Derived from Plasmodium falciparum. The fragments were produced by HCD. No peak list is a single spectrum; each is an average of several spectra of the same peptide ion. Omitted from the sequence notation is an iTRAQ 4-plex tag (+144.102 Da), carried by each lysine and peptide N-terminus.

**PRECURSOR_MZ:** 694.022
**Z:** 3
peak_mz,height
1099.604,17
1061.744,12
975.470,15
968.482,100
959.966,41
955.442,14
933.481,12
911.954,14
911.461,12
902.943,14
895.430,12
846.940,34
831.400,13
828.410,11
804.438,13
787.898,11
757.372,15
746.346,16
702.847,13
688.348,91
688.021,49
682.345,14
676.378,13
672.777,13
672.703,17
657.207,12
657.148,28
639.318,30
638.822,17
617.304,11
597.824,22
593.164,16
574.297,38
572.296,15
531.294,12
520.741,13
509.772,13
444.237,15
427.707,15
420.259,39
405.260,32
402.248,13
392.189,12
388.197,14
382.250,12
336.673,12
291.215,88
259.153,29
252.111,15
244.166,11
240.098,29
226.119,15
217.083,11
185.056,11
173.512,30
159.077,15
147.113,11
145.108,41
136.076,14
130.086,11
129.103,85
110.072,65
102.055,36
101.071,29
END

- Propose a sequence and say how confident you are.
  NETQEKEEQQQEK (99%)

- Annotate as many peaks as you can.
  Q immonium at 101.07, E immonium at 102.06, cleaved tag at 145.11, b1 at 259.15, y1 at 291.22, b2 at 388.20, y2-18 at 402.25, y2 at 420.26, b6(2+) at 509.77, y3-17 at 531.29, b7(2+) at 574.30, b4 at 617.30, b8(2+) at 638.82, y4 at 676.38, precursor-18(3+) at 688.02, precursor-17(3+) at 688.35, b9(2+) at 702.85, b5 at 746.35, y10-17(2+) at 787.90, y5 at 804.44, y11(2+) at 846.94, b12(2+) at 895.43, y12-17(2+) at 902.94, y12(2+) at 911.46, y12(2+) M+1 at 911.95, y6 at 933.48

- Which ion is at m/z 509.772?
  That peak, m/z 509.772, is b6(2+): the first 6 residues (NETQEK), charge 2+.

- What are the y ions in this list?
  y1, y2, y4, y5, y6, y11 and y12.

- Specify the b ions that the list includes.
  b1, b2, b4, b5, b6, b7, b8, b9 and b12.